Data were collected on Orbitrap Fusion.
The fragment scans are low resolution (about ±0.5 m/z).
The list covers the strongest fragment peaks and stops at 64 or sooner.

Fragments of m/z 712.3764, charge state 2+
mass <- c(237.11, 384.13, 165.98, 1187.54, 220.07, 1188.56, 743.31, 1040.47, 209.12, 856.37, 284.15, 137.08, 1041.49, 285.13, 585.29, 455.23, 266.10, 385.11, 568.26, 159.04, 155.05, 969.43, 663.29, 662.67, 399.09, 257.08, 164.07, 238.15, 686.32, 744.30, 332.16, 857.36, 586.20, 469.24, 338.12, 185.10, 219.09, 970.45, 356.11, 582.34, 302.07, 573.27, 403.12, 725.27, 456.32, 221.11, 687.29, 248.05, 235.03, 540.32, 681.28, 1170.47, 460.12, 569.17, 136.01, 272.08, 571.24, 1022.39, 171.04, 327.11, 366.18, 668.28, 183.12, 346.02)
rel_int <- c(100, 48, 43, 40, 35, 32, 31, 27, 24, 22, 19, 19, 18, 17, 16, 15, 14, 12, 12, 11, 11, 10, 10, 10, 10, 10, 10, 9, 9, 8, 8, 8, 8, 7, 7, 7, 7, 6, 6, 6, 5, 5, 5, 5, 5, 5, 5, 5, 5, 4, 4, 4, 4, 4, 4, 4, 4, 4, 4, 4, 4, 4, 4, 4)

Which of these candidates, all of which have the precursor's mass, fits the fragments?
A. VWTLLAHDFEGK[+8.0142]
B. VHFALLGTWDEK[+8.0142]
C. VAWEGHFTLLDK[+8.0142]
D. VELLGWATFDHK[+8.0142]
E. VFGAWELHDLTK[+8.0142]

VHFALLGTWDEK[+8.0142] (B). b and y ions matched in the spectrum: 3 for A, 17 for B, 5 for C, 5 for D and 3 for E.

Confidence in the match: secure, 99%
Annotation: y1-H2O at 137.08; y1 at 155.05; W immonium at 159.04; a2 at 209.12; b2-H2O at 219.09; b2 at 237.11; y2-H2O at 266.10; y2 at 284.15; a3 at 356.11; b3-H2O at 366.18; b3 at 384.13; b3 M+1 at 385.11; y3 at 399.09; b4 at 455.23; b4 M+1 at 456.32; a5 at 540.32; b5 at 568.26; b5 M+1 at 569.17; y4 at 585.29; y4 M+1 at 586.20; y11++ at 662.67; y5-H2O at 668.28; b6 at 681.28; y5 at 686.32; y5 M+1 at 687.29; y6-H2O at 725.27; y6 at 743.31; y6 M+1 at 744.30; y7 at 856.37; y7 M+1 at 857.36; y8 at 969.43; y8 M+1 at 970.45; y9-H2O at 1022.39; y9 at 1040.47; y9 M+1 at 1041.49; y10-NH3 at 1170.47; y10 at 1187.54; y10 M+1 at 1188.56